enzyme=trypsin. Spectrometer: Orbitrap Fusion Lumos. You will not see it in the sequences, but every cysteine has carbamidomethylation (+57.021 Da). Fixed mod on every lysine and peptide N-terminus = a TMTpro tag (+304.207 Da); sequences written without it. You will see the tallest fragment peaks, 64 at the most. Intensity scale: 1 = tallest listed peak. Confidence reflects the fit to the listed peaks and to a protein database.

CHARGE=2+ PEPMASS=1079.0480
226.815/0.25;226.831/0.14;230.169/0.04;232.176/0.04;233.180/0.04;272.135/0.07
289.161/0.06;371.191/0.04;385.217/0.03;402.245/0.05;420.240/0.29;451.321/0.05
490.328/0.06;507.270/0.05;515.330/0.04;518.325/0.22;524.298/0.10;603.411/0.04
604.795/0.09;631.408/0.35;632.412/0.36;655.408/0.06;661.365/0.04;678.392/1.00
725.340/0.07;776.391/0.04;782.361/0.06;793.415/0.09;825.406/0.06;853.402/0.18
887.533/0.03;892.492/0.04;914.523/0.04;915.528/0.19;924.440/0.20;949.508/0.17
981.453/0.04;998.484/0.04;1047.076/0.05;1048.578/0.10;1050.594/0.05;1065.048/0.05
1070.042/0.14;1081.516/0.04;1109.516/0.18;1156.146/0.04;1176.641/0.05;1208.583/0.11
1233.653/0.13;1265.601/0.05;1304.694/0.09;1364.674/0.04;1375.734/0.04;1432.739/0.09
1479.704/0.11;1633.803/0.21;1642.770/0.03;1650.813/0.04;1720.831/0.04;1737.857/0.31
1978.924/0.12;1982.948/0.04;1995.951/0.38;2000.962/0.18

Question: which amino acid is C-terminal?
It is arginine (R).

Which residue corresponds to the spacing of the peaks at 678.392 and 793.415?
The observed gap, 115.023, agrees with the residue mass of aspartate (D), 115.027.

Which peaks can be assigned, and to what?
  289.161 y2
  402.245 y3
  515.330 y4
  678.392 y5
  793.415 y6
  892.492 y7
  949.508 y8
  1048.578 y9
  1176.641 y10
  1233.653 y11
  1304.694 y12
  1375.734 y13
  1432.739 y14
  1650.813 y15
  1737.857 y16
  420.240 b1
  507.270 b2
  725.340 b3
  782.361 b4
  853.402 b5
  924.440 b6
  981.453 b7
  1109.516 b8
  1208.583 b9
  1265.601 b10
  1364.674 b11
  1479.704 b12
  1642.770 b13
  1982.948 b16
  272.135 y2-NH3
  385.217 y3-NH3
  661.365 y5-NH3
  776.391 y6-NH3
  1633.803 y15-NH3
  1720.831 y16-NH3
  825.406 a5
  1081.516 a8
  1070.042 p-H2O++
  371.191 VGVD internal

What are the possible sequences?
DSW(+31.99)GAAGQVGVDYLINR
Chance of being right: 90%

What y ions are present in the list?
y2, y3, y4, y5, y6, y7, y8, y9, y10, y11, y12, y13, y14, y15 and y16.

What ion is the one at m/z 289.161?
m/z 289.161, ion y2, the last 2 residues (NR), charge 1+.